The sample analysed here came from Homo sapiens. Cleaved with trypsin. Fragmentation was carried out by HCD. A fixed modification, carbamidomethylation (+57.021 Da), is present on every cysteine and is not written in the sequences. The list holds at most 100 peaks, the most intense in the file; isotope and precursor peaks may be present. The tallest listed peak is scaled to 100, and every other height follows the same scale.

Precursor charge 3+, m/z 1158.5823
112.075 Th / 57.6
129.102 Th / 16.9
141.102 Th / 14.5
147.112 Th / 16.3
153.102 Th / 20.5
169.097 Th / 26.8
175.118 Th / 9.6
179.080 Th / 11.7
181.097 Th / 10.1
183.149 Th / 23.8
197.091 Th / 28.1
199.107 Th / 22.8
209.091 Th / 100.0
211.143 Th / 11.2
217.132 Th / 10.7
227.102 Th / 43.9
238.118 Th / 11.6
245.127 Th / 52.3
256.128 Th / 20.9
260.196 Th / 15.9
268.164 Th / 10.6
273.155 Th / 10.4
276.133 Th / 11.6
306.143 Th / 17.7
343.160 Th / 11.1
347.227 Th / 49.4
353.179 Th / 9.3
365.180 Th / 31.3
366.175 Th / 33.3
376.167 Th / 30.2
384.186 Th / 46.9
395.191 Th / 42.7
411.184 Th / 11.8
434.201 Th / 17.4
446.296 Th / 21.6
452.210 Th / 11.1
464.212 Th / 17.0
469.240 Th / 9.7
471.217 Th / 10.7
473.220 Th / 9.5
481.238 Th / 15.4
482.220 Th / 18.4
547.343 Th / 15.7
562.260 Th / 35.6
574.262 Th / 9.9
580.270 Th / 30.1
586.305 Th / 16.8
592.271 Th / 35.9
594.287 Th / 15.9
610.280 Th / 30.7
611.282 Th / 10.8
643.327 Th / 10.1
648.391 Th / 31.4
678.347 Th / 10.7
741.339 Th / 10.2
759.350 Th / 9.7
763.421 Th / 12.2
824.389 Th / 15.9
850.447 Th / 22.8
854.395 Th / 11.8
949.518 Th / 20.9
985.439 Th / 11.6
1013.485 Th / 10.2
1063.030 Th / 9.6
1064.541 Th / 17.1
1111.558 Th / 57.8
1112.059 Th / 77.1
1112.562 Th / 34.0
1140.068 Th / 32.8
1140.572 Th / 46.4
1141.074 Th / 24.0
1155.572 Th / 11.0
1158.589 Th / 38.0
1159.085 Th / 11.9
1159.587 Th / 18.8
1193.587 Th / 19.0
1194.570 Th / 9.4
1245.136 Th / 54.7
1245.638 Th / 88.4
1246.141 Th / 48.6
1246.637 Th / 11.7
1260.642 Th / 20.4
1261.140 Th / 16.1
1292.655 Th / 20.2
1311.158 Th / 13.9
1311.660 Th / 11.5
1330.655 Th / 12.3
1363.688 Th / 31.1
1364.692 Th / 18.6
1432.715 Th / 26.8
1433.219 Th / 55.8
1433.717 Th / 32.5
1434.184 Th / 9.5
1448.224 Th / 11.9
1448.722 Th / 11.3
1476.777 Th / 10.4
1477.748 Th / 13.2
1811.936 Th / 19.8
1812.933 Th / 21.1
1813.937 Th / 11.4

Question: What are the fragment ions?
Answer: 209.09 -> b2-H2O, 1245.64 -> y24 2+ M+1, 1112.06 -> y21 2+ M+1, 1111.56 -> y21 2+, 112.08 -> a1, 1433.22 -> y27 2+ M+1, 1245.14 -> y24 2+, 245.13 -> int PF, 347.23 -> y3, 1246.14 -> y24 2+ M+2, 384.19 -> int PASQ, 1140.57 -> y22 2+ M+1, 227.10 -> b2, 395.19 -> b4, 592.27 -> b6-H2O, 1112.56 -> y21 2+ M+2, 1140.07 -> y22 2+, 1433.72 -> y27 2+ M+2, 648.39 -> y6, 1363.69 -> y13, 610.28 -> b6, 376.17 -> int PFM, 169.10 -> int PA, 1432.72 -> y27 2+, 1141.07 -> y22 2+ M+2, 183.15 -> int PI-CO, 850.45 -> y8, 199.11 -> a2, 446.30 -> y4, 1812.93 -> y17 M+1, 949.52 -> y9, 256.13 -> int SPA, 1292.66 -> y12, 1811.94 -> y17, 1193.59 -> y11, 1364.69 -> y13 M+1, 482.22 -> b5, 306.14 -> b3-H2O, 1064.54 -> y10, 464.21 -> b5-H2O, 129.10 -> y1-H2O, 586.31 -> int PFMPI, 147.11 -> y1, 260.20 -> y2, 547.34 -> y5, 481.24 -> int PASQP, 141.10 -> int PA-CO, 763.42 -> y7, 411.18 -> int PPSE, 854.40 -> b8, 1246.64 -> y24 2+ M+3, 238.12 -> int SPA-H2O, 985.44 -> b9, 1813.94 -> y17 M+2, 211.14 -> int PI, 343.16 -> int SPAS, 611.28 -> b6 M+1, 217.13 -> int PF-CO, 268.16 -> int PIG, 1476.78 -> y14, 643.33 -> int PFMPIG, 1063.03 -> y20 2+, 473.22 -> int PFMP

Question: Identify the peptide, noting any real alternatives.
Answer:
- [Acetyl]-PSPASQPFMPIGPPSEPTHLAVEDVSDTTVSLK: 99%

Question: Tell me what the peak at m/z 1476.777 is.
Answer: The signal at m/z 1476.777 is annotated y14: the last 14 residues (LAVEDVSDTTVSLK), charge 1+.

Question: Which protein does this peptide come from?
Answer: Myosin-binding protein C, cardiac-type (MYBPC3, Q14896), residues 857 to 889.